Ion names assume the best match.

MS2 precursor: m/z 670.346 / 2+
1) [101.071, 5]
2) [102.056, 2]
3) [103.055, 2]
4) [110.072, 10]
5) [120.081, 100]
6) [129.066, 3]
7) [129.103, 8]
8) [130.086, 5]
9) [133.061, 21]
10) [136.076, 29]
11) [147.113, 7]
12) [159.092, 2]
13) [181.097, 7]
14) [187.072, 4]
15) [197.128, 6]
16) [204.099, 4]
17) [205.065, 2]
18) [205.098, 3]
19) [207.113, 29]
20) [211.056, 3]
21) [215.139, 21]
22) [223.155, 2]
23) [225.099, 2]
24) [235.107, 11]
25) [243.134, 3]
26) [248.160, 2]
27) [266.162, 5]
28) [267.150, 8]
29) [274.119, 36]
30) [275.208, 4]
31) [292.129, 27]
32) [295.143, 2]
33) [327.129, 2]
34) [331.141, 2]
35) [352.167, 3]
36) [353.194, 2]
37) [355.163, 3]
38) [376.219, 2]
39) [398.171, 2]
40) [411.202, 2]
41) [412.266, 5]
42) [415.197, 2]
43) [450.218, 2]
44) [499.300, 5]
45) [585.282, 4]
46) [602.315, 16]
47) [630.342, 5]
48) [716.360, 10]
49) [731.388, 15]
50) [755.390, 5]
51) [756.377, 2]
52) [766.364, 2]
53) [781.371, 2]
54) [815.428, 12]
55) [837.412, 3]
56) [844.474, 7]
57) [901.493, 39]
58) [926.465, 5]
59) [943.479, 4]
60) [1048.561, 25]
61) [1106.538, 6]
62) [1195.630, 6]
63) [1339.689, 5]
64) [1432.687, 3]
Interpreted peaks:
ion	m/z
y1 +K	147.11
y2 +K	275.21
y3 +H	412.27
y4 +S	499.30
y5 +M	630.34
y6 +T	731.39
y7 +L	844.47
y8 +G	901.49
y9 +F	1048.56
y10 +F	1195.63
b3 +GSF	292.13
y1-18	129.10
y1-17	130.09
b3-18	274.12
prec	1339.69
internal LT-18	197.13
internal FG	205.10
internal SF-28	207.11
internal LT	215.14
internal SH	225.10
internal SF	235.11
internal HK	266.16
internal FF-28	267.15
internal FF	295.14
internal FFG	352.17
internal SHK	353.19
immonium H	110.07
immonium F	120.08
Likeliest peptide: GSFFGLTMSHKK - 0.99
PTMs: none; Formula: C61H94N16O16S; Bond coverage: 10 of 11; Protein: Gluconokinase (gntK, P12011); Residues: 363-374; Organism: Bacillus subtilis

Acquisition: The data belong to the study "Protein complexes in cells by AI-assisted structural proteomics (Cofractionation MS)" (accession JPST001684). Material from Bacillus subtilis subsp. subtilis str. 168 was analysed. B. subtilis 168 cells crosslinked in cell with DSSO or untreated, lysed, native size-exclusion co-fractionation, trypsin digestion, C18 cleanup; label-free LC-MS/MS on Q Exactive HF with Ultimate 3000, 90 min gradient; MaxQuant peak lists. The sample: strain: 168. Protein digestion was performed with trypsin.